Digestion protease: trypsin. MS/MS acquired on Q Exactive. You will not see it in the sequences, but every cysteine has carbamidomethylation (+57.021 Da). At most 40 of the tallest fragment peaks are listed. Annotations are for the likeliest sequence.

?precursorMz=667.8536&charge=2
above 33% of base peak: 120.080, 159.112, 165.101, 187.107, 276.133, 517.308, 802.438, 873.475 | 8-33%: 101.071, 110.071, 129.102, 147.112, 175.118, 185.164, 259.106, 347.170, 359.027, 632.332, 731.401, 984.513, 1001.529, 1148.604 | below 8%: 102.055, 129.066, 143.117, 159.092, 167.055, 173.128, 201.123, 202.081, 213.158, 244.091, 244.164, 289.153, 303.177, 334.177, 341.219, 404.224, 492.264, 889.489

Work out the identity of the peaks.
101.071 immonium Q; 120.080 immonium F; 129.066 internal GA; 159.112 a2; 175.118 y1; 187.107 b2; 276.133 internal FQ; 303.177 y3; 334.177 b3; 347.170 internal FQA; 404.224 y4; 492.264 y10-H2O++; 517.308 y5; 632.332 y6; 731.401 y7; 802.438 y8; 873.475 y9; 984.513 y10-NH3; 1001.529 y10; 1148.604 y11

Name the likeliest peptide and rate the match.
SVFQAAVDLTGAR
Reliability: confident, 99%
Next best: none in contention